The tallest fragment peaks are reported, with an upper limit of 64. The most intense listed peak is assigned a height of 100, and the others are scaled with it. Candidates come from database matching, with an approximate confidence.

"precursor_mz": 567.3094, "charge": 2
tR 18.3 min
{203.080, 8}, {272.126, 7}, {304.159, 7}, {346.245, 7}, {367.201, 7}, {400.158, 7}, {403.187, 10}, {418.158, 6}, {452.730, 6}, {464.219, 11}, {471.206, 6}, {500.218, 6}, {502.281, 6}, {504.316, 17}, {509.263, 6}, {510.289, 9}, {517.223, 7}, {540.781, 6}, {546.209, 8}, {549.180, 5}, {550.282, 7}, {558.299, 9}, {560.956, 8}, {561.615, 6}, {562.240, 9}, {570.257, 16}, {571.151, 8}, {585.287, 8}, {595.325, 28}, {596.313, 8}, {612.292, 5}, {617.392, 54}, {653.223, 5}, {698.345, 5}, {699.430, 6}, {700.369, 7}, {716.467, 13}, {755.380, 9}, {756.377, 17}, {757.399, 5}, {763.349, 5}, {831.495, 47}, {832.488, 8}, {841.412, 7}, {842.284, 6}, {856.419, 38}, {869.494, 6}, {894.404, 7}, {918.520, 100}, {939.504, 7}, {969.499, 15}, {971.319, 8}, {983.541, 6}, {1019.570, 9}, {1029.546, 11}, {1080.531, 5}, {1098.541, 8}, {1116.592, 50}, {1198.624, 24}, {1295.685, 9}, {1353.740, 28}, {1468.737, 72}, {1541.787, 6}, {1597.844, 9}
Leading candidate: NTSDVISAAKK (99%)
Elemental formula: C47H84N14O18
Monoisotopic mass: 1132.6088 Da
Share of listed intensity explained: 36%
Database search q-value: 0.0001
Protein match: Catenin alpha-1 (CTNNA1, P35221)
Precursor neutral mass: 1132.604 Da
Order taken from the database: S7-A8, A9-K11
Peak assignments:
y3+	346.245
b4+	418.158
y5+	504.316
y10++	510.289
b5+	517.223
p-H2O++	558.299
b6-H2O+	612.292
y6+	617.392
y7-NH3+	699.430
y7+	716.467
y8+	831.495
b9-H2O+	841.412
y9+	918.520
b10-H2O+	969.499
y10+	1019.570

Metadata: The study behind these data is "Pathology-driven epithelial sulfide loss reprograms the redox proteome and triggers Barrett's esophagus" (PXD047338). Sample: Homo sapiens. Experimental condition: material: esophageal biopsy. Digestion of the proteins employed trypsin. Mass spectrometer used: timsTOF Pro 2.